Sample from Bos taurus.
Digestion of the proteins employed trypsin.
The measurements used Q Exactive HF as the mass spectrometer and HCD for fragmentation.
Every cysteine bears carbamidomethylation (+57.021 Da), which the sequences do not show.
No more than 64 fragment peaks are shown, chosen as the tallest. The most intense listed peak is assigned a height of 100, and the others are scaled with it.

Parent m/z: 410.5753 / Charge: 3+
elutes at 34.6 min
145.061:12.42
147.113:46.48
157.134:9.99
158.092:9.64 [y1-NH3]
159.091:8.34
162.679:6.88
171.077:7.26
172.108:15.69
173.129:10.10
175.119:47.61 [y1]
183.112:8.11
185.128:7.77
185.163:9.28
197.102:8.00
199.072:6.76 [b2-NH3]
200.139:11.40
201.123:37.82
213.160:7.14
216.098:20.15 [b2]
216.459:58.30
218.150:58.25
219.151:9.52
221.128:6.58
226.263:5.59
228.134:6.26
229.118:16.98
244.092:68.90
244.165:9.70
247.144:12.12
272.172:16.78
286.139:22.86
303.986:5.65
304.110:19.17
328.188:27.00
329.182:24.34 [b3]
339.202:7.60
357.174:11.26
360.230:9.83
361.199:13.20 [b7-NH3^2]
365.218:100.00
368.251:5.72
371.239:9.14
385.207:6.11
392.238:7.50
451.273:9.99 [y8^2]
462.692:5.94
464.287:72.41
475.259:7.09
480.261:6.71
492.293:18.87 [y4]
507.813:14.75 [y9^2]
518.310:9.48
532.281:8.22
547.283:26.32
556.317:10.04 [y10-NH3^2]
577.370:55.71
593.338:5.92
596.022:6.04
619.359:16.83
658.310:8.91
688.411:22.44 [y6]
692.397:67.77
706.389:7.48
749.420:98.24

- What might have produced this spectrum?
    TNIGRPVAFVR, 99%
Probably co-isolated: AGDLVFAK (2+, m/z 410.73): 147.113: y1, 218.150: y2, 244.092: b3, 357.174: b4, 365.218: y3, 464.287: y4, 577.370: y5, 692.397: y6, 749.420: y7